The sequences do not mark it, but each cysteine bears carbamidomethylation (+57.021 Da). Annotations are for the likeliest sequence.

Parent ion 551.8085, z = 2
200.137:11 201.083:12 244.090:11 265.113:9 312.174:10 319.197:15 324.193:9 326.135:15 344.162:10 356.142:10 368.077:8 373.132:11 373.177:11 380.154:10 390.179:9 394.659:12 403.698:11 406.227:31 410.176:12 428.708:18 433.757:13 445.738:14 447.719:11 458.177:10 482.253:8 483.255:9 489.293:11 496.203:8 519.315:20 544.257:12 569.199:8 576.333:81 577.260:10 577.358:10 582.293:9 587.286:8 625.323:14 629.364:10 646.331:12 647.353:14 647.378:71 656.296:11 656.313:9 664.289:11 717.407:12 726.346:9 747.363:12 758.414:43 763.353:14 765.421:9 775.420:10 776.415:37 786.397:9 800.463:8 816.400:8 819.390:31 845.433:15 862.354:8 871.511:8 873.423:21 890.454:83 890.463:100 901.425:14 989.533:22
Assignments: 319.197 y3, 406.227 y4, 519.315 y5, 576.333 y6, 647.378 y7, 324.193 y7²⁺, 776.415 y8, 890.454 y9, 445.738 y9²⁺, 989.533 y10, 629.364 y7-H2O, 758.414 y8-H2O, 873.423 y9-NH3
Possible identities:
1. LVNEAGLSTAK 0.99
PTMs: none
Error: -0.5 ppm
Species: Brucella abortus
Residues whose order the peaks leave open: T9-K11

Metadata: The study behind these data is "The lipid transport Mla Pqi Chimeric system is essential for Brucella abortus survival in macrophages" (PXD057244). Source species: Brucella abortus. Cells lysed with DDM buffer and sonicated; avidin blocking; MpcA-StrepTag affinity purification on MagStrep XT beads; FASP tryptic digestion; LC-MS/MS on a timsTOF Pro. Sample conditions: material: cell lysate; extract: Strep-tag affinity pull-down of MpcA (MagStrep XT beads). The enzyme used for digestion was trypsin. Recorded on timsTOF Pro.